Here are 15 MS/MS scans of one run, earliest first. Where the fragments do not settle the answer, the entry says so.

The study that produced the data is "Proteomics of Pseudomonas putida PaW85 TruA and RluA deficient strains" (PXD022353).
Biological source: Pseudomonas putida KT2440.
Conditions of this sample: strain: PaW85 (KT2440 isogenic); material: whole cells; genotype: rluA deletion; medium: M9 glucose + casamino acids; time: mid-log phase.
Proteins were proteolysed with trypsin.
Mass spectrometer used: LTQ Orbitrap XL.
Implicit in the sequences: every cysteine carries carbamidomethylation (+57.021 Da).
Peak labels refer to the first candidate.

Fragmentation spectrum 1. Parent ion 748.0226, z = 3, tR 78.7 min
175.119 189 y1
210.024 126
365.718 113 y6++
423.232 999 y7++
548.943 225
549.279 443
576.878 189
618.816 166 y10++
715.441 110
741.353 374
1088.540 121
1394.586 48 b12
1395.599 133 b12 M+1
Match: SATYGDHRDYIDDRAQSLR with an M+3 precursor
Assignment confidence: 60%
Alternatives: something else (prob. 40%)

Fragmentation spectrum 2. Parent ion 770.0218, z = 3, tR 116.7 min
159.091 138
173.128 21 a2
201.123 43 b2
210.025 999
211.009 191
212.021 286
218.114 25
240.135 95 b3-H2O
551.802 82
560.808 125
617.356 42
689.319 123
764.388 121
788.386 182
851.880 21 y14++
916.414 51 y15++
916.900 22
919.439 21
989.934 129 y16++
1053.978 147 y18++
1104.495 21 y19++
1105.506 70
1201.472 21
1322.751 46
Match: VTGAFEDSDTFRDDGYIDRK with an M+1 precursor
Assignment confidence: 90%
Alternatives: n/a
Calculated mass: 2306.0451 Da; Order taken from the database: G3-A4, D7-K20

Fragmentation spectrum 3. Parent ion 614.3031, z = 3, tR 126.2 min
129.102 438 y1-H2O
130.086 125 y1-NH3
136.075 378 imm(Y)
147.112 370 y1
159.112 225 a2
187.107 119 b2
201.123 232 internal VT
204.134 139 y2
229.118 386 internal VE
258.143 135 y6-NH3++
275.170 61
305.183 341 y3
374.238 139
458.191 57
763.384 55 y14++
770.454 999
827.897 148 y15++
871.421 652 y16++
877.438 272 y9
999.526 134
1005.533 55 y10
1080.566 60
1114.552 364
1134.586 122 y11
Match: VSEEYVEKFTN(-nh3)GAVTGK
Assignment confidence: 65%
Alternatives: something else (prob. 35%)

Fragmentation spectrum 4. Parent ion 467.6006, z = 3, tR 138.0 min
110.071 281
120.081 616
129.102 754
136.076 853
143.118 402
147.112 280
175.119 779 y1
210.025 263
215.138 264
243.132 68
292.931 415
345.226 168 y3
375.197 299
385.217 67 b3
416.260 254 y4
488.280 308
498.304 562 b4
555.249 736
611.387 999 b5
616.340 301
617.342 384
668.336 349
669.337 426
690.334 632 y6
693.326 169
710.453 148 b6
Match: RIDLLVNCAGLR with an M+1 precursor
Assignment confidence: 99%
Alternatives: n/a
Calculated mass: 1398.7766 Da; Order taken from the database: R1-D3, N7-C8, G10-L11

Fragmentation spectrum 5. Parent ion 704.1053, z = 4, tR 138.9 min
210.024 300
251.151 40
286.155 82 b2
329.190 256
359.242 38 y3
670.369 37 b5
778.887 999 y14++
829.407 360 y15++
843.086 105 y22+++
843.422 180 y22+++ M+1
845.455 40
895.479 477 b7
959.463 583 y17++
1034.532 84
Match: VWLRDPQPYTPATDRQDEIGDIAR with an M+1 precursor
Assignment confidence: 90%
Alternatives: n/a
Calculated mass: 2811.3940 Da; Order taken from the database: V1-W2, L3-D5, P6-Q7, P8-Y9, P11-D21, I22-R24

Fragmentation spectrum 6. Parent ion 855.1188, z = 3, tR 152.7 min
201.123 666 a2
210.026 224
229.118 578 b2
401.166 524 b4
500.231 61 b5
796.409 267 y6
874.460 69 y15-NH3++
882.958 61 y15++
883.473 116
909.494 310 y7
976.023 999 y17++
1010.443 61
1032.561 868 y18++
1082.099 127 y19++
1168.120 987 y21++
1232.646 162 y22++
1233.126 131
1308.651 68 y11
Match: VEGDVISVQSLKDANVIN(deam)QHIQR
Assignment confidence: 40%
Alternatives: VEGDVISVQSLKDANVINQHIQ(deam)R (prob. 25%); VEGDVISVQSLKDANVINQ(deam)HIQR (prob. 20%); something else (prob. 15%)
The site of the modification is ambiguous.

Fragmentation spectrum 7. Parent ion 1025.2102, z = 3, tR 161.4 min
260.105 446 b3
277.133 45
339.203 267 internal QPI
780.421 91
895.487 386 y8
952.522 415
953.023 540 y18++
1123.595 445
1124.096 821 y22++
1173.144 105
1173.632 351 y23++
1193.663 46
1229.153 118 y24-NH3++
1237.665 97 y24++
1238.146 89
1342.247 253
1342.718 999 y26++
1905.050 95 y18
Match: GAMQPIQVGGIDPAEEGKVSIVGQHIVQ(deam)GR with an M+2 precursor
Assignment confidence: 20%
Alternatives: GAMQPIQVGGIDPAEEGKVSIVGQHIVQGR with an M+3 precursor (prob. 20%); GAMQPIQVGGIDPAEEGKVSIVGQ(deam)HIVQGR with an M+2 precursor (prob. 15%); something else (prob. 45%)
The extra dalton could be deamidation or an isotope peak.

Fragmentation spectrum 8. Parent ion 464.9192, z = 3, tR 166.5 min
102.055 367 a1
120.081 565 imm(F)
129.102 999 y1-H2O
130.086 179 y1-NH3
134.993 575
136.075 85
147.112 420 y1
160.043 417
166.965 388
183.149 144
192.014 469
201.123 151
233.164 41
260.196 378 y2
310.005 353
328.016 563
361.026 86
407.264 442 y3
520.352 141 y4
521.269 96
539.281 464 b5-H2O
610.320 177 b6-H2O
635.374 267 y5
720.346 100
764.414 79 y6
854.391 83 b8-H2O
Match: EDLKAAEDLFLK with an M+1 precursor
Assignment confidence: 99%
Alternatives: n/a
Calculated mass: 1390.7344 Da; Order taken from the database: E1-A6

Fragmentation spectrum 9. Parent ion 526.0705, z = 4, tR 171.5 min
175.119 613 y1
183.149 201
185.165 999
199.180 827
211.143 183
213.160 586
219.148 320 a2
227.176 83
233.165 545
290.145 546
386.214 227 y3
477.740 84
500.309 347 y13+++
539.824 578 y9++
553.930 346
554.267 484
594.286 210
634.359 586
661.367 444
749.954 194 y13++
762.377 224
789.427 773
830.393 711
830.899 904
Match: FVLLEPPLLPEKPIKPNR with an M+1 precursor
Assignment confidence: 60%
Alternatives: something else (prob. 40%)

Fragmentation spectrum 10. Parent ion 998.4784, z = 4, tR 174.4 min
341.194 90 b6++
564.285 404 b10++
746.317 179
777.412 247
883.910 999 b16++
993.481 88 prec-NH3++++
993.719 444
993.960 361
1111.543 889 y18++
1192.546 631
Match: RGVRPDMVTDQTSAHDPLNGYLPAGWTWEQYRDR with an M+3 precursor
Assignment confidence: 55%
Alternatives: something else (prob. 45%)

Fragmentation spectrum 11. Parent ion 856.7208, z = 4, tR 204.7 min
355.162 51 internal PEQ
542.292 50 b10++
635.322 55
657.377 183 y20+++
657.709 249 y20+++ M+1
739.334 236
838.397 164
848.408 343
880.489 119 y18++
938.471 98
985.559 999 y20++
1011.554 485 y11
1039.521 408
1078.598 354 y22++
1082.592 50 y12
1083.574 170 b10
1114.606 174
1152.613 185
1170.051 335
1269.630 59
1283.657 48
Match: LAPEQVKSTELAGEPIVQILSHAPGNGQAIGGLK with an M+1 precursor
Assignment confidence: 60%
Alternatives: something else (prob. 40%)

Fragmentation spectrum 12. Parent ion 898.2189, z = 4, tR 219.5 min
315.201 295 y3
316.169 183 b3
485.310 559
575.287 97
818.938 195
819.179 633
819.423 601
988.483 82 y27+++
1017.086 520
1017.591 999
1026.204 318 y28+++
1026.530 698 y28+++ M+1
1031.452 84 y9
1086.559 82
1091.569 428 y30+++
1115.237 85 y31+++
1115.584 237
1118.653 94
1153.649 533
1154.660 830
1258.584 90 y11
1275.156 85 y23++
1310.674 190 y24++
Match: MIAPVLDDIASTYEGKLTVAKLNIDENQETPAK with an M+2 precursor
Assignment confidence: 65%
Alternatives: MIAPVLDDIATTYDGKLTVAKLNIDENQETPAK with an M+2 precursor (prob. 25%)
More than one peptide fits the precursor and some of the fragments.

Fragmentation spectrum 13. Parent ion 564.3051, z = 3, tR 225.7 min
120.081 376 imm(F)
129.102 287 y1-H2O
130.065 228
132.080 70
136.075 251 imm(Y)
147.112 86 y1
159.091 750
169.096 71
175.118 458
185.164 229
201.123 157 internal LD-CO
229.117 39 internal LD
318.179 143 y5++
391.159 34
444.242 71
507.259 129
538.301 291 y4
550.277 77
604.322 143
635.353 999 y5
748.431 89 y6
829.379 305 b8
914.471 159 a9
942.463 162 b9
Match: AAHTYLDGLLPPFFK with an M+1 precursor
Assignment confidence: 90%
Alternatives: n/a
Calculated mass: 1688.8926 Da; Order taken from the database: A1-G8, P12-F14

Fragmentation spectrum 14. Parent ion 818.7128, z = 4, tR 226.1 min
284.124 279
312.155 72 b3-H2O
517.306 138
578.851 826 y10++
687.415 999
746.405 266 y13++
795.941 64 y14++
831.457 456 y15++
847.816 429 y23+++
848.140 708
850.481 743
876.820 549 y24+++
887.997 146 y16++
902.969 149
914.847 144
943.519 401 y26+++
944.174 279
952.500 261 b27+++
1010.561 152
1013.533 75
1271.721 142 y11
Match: ELSLSLSPEALDKLIAVGYDPVYGARPLKR with an M+1 precursor
Assignment confidence: 90%
Alternatives: n/a
Calculated mass: 3269.8024 Da; Order taken from the database: E1-L4, S5-L6, P8-L14, G18-Y19, P21-P27, L28-R30

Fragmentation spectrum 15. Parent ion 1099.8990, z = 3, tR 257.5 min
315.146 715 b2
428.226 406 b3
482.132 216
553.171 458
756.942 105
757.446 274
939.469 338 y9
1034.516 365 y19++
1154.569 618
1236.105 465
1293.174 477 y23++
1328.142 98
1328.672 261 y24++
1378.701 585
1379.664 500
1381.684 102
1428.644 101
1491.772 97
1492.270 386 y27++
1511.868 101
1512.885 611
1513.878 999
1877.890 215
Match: WQLLTALYLQTSLEDVQQQ(deam)VHQQAAASAR
Assignment confidence: 15%
Alternatives: WQLLTALYLQTSLEDVQQ(deam)QVHQQAAASAR (prob. 15%); WQLLTALYLQTSLEDVQ(deam)QQVHQQAAASAR (prob. 15%); WQLLTALYLQTSLEDVQQQVHQQAAASAR with an M+1 precursor (prob. 5%); something else (prob. 50%)